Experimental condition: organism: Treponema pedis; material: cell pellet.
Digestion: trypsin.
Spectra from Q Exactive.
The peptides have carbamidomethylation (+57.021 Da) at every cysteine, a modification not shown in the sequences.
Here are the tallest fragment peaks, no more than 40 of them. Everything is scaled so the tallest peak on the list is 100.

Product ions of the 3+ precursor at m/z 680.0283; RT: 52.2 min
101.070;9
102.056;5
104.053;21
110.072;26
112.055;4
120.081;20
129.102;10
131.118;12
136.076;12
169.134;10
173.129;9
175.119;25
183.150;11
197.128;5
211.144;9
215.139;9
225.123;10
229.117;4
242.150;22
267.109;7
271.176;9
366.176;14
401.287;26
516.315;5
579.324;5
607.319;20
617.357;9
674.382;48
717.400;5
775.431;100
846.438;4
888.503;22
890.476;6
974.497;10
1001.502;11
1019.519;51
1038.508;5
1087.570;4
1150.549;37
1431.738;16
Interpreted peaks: y1 +R at 175.119 | y3 +II at 401.287 | y4 +D at 516.315 | y5 +T at 617.357 | y6 +G at 674.382 | y7 +T at 775.431 | y8 +I at 888.503 | y13 at 1431.738 | b2 +IQ at 242.150 | b5 +VEH at 607.319 | b8 +PVS at 890.476 | b9 +E at 1019.519 | b10 +M at 1150.549 | y2-NH3 at 271.176 | b2-NH3 at 225.123 | b9-H2O at 1001.502 | a5 at 579.324 | PV-CO internal at 169.134 | PV internal at 197.128 | IT internal at 215.139 | VE internal at 229.117 | EH internal at 267.109 | VEH internal at 366.176 | Q immonium at 101.070 | E immonium at 102.056 | M immonium at 104.053 | H immonium at 110.072
Possible sequences:
1) IQVEHPVSEMITGTDIIR: 99%
Elemental formula: C88H148N24O29S
Monoisotopic mass: 2037.0565 Da
Mass error: +3.2 ppm
Share of listed intensity explained: 82%
Cleavages seen: 11 of 17
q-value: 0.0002
From protein: biotin carboxylase (accC, S5ZW04)
Precursor neutral mass: 2037.063 Da
Order taken from the database: I1-Q2, V3-H5, P6-S8